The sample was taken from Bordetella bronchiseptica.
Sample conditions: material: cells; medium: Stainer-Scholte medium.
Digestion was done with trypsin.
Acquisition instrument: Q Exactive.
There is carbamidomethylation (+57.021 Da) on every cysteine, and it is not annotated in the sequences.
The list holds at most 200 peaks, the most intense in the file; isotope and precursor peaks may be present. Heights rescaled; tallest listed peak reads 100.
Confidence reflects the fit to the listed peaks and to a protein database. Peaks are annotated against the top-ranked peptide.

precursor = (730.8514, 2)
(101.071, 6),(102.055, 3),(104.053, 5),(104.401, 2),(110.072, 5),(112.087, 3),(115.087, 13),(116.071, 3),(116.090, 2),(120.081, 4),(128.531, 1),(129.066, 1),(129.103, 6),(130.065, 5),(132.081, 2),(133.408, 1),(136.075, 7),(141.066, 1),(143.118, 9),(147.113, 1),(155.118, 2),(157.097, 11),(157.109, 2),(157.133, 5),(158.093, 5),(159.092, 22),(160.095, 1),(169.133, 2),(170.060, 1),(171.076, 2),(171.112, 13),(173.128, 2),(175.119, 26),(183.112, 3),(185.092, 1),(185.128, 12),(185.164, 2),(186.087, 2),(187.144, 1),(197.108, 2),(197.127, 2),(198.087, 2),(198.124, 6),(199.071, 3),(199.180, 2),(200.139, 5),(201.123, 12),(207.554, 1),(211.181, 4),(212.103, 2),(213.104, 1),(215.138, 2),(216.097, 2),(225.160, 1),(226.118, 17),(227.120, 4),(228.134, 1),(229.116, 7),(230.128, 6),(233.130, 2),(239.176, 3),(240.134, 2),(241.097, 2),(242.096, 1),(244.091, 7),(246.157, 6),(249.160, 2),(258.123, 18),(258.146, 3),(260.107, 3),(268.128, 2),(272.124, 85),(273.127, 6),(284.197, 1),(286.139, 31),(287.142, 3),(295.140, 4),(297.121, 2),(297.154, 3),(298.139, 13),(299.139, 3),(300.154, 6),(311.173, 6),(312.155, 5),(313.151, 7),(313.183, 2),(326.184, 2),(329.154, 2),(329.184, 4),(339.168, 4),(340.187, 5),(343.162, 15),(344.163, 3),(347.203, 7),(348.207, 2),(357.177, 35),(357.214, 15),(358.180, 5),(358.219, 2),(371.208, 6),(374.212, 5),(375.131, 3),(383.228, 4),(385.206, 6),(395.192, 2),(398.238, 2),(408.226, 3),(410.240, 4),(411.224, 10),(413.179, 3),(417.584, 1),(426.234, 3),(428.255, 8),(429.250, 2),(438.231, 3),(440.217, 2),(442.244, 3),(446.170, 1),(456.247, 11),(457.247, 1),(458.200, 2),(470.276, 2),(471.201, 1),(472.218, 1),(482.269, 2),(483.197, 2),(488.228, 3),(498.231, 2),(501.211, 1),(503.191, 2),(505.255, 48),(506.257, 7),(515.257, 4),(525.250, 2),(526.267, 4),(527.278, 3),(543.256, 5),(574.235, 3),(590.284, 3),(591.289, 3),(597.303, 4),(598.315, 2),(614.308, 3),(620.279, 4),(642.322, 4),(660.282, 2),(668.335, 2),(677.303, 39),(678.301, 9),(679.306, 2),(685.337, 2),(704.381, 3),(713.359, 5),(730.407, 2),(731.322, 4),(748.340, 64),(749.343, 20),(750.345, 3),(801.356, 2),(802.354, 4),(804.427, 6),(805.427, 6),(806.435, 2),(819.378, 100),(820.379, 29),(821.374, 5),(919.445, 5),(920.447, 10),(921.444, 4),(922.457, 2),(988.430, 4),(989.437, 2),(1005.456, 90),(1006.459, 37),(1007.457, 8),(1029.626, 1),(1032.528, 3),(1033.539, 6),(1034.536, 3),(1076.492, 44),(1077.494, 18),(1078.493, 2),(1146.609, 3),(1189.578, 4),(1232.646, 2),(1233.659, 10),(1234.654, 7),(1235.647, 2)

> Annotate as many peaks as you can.
175.119: y1 +R
246.157: y2 +A
374.212: y3 +Q
505.255: y4 +M
620.279: y5 +D
677.303: y6 +G
748.340: y7 +A
819.378: y8 +A
1005.456: y9 +W
1076.492: y10 +A
1189.578: y11 +L
157.097: b2 +VG
272.124: b3 +D
385.206: b4 +L
456.247: b5 +A
642.322: b6 +W
713.359: b7 +A
157.109: y1-H2O
158.093: y1-NH3
488.228: y4-NH3
660.282: y6-NH3
802.354: y8-NH3
988.430: y9-NH3
438.231: b5-H2O
129.103: a2
357.214: a4
129.066: internal AG
157.133: internal LA-CO
185.128: internal LA
201.123: internal DL-CO
229.116: internal DL
230.128: internal AW-CO
244.091: internal AGD
258.123: internal AW
260.107: internal MQ
286.139: internal GDL
300.154: internal DLA
357.177: internal GDLA
371.208: internal LAW
375.131: internal DMQ
442.244: internal LAWA
446.170: internal DMQA
101.071: Imm-Q
104.053: Imm-M
112.087: Imm-R-NH3
159.092: Imm-W
160.095: Imm-W isotope
273.127: b3 isotope
287.142: internal GDL isotope
358.180: internal GDLA isotope
358.219: a4 isotope
457.247: b5 isotope
506.257: y4 isotope
678.301: y6 isotope
679.306: y6 2nd isotope
749.343: y7 isotope
750.345: y7 2nd isotope
820.379: y8 isotope
989.437: y9-NH3 isotope
1006.459: y9 isotope
1007.457: y9 2nd isotope
1077.494: y10 isotope
1078.493: y10 2nd isotope

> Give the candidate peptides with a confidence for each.
VGDLAWAAGDMQAR, 0.99

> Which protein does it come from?
Pyruvate dehydrogenase E1 component (aceE, A0ABR4RFW5), residues 620 to 633.

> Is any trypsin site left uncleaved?
No missed sites.